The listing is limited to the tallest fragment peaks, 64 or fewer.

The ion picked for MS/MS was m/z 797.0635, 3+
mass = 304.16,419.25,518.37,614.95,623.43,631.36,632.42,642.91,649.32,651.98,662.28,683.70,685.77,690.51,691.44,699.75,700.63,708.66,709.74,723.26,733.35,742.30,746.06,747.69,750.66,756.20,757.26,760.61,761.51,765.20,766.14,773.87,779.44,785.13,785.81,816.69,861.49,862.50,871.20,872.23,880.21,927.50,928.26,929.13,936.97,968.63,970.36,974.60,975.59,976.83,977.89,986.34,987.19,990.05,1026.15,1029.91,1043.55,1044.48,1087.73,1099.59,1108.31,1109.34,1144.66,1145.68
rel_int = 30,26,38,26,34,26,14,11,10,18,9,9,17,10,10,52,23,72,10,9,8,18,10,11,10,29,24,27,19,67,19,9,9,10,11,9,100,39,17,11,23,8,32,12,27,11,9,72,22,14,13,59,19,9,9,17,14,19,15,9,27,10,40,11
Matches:
1. GPHISAGYYNNAGLLTELVDER [90%]
Calculated monoisotopic mass: 2388.1710 Da
Explained intensity: 53%
Backbone bonds with an ion: 9 of 21
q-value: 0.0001
From protein: AMP-dependent synthetase/ligase domain-containing protein (Tb06.4M18.120, Q584V5)
Neutral mass: 2388.169 Da
Order taken from the database: G1-A12, T16-E17
Fragment annotation:
- y2, 304.16
- y3, 419.25
- y4, 518.37
- b12++, 623.43
- y5, 631.36
- y5 iso1, 632.42
- b13++, 651.98
- b14++, 708.66
- b15++, 765.20
- y7, 861.49
- y7 iso1, 862.50
- b17++, 880.21
- y8, 974.60
- y8 iso1, 975.59
- b19++, 986.34
- b20++ or b10-NH3, 1043.55
- y9, 1087.73
- b21++, 1108.31
- y10, 1144.66
- y10 iso1, 1145.68

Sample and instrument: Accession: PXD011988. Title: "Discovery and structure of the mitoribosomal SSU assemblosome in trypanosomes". The analysed material came from Trypanosoma brucei brucei TREU927. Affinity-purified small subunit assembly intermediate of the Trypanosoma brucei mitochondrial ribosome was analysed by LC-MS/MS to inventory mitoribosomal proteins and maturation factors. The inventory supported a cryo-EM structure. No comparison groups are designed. Sample conditions: strain: TREU927; material: affinity-purified mitoribosomal small subunit assembly intermediate. The enzyme used for digestion was trypsin. Measured on LTQ Orbitrap Elite. Fragment tolerance: 0.5 m/z.